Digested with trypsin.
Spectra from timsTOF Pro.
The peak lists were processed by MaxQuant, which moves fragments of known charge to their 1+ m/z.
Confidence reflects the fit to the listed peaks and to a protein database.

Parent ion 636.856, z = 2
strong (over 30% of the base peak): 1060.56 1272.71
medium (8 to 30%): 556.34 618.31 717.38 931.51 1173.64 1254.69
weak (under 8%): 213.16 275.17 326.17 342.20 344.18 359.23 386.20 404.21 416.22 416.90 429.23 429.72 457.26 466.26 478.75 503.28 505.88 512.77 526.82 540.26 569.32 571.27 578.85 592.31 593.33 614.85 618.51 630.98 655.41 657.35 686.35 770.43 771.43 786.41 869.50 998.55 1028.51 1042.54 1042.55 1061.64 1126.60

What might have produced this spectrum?
VLEK[hydroxyisobutyryl]VDVEQK
Match confidence: 0.90

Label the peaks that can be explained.
* 213.16 = b2
* 275.17 = y2
* 344.18 = int(EK[hydroxyisobutyryl])
* 386.20 = y3-H2O
* 404.21 = y3
* 466.26 = y7 2+
* 503.28 = y4
* 556.34 = b4
* 618.31 = y5
* 655.41 = b5
* 717.38 = y6
* 770.43 = b6
* 869.50 = b7
* 931.51 = y7
* 998.55 = b8
* 1042.54 = y8-H2O
* 1060.56 = y8
* 1126.60 = b9
* 1173.64 = y9
* 1272.71 = prec

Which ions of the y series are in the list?
y2, y3, y4, y5, y6, y7, y8 and y9.